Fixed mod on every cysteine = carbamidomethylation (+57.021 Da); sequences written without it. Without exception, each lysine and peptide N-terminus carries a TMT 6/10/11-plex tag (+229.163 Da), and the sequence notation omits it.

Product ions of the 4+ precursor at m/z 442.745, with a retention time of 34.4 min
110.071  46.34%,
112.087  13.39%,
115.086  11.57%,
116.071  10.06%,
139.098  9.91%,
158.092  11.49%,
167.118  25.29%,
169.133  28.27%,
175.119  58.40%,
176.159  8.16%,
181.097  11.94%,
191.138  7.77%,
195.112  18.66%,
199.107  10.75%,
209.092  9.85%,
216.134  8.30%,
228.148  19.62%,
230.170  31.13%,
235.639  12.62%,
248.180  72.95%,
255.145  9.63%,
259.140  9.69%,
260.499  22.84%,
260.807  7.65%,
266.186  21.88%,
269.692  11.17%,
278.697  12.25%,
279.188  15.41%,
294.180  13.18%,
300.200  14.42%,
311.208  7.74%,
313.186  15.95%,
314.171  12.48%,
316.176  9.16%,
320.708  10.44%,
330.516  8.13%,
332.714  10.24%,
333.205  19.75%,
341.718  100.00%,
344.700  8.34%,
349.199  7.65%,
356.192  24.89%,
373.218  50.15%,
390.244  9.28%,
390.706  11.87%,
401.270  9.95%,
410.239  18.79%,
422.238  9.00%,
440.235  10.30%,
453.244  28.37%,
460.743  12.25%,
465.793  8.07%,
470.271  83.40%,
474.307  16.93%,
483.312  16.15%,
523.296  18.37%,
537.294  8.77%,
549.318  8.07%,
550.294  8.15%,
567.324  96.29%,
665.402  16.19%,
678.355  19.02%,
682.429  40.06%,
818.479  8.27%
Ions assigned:
175.119	y1 +R
373.218	y3 +PT
470.271	y4 +P
235.639	y4^2+
567.324	y5 +P
300.200	b3^2+ +GRR
390.706	b4^2+ +T(ph)
260.807	b4^3+
537.294	b7^2+ +PPV
158.092	y1-17
259.140	y2-17
356.192	y3-17
453.244	y4-17
549.318	y5-18
550.294	y5-17
678.355	y6-17
682.429	b4-98
341.718	b4-98^2+
390.244	b5-98^2+
167.118	int(PP-28)
181.097	int(PT-18)
195.112	int(PP)
199.107	int(PT)
294.180	int(PPV)
422.238	int(PPVQ)
112.087	imm. R-17
230.170	whole tag
Sequence: GRRT(ph)PPVQPPPTR, probability 0.99
Molecular formula: C71[13C]4H128N24[15N]O22P
Theoretical neutral mass: 1766.9508 Da
Backbone bonds with an ion: 7 of 12
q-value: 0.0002
Species: Homo sapiens
Observed mass: 1766.951 Da
Order not fixed by the main ion series: G1-R3, P5-V7, P11-T12

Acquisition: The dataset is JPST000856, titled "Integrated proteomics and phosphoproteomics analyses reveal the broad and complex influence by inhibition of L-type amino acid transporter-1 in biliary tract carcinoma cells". The sample was taken from Homo sapiens. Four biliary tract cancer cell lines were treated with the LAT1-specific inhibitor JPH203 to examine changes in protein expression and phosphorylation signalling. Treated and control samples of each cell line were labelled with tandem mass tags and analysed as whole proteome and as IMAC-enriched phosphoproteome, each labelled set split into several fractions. Sample details: strain: KKU-100; material: biliary tract cancer cells; extract: IMAC phosphopeptide enrichment. Proteolysis was carried out with trypsin. Acquisition was done on Q Exactive.